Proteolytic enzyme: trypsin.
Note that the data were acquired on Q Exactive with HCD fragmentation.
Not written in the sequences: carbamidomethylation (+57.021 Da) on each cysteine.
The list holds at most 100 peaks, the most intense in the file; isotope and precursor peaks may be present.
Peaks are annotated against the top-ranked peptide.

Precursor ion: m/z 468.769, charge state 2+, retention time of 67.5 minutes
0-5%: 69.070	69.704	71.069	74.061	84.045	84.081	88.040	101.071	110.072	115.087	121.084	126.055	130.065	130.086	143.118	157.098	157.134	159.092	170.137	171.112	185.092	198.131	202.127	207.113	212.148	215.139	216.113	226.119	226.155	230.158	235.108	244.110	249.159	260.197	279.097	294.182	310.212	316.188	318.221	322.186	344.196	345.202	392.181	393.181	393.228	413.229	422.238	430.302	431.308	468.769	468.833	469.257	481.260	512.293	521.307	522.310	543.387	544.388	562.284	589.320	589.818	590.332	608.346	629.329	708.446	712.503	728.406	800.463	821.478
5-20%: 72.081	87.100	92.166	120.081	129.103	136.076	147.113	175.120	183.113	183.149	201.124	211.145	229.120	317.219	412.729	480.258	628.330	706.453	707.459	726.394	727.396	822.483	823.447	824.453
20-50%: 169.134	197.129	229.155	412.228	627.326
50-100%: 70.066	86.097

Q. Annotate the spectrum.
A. 175.120 y1 +R, 322.186 y2 +F, 393.228 y3 +A, 480.258 y4 +S, 627.326 y5 +F, 726.394 y6 +V, 823.447 y7 +P, 412.228 y7(2+), 211.145 b2 +IP, 310.212 b3 +V, 183.149 a2, 468.769 precursor(2+), 169.134 internal PV-CO, 197.129 internal PV, 207.113 internal FS-CO, 235.108 internal FS, 344.196 internal PVF, 70.066 imm P, 72.081 imm V, 86.097 imm L/I, 120.081 imm F, 71.069 imm P iso1, 87.100 imm L/I iso1, 121.084 imm F iso1, 170.137 internal PV-CO iso1, 198.131 internal PV iso1, 212.148 b2 iso1, 412.729 y7(2+) iso1, 413.229 y7(2+) iso2, 481.260 y4 iso1, 628.330 y5 iso1, 629.329 y5 iso2, 727.396 y6 iso1, 824.453 y7 iso1

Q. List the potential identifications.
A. IPVFSAFR (almost certain, 99%)
Apparently also in the isolation window: LDYILGLK/2 at m/z 467.79, with 147.113 y1, 229.120 b2, 260.197 y2, 317.219 y3, 392.181 b3, 430.302 y4, 543.387 y5, 706.453 y6, 821.478 y7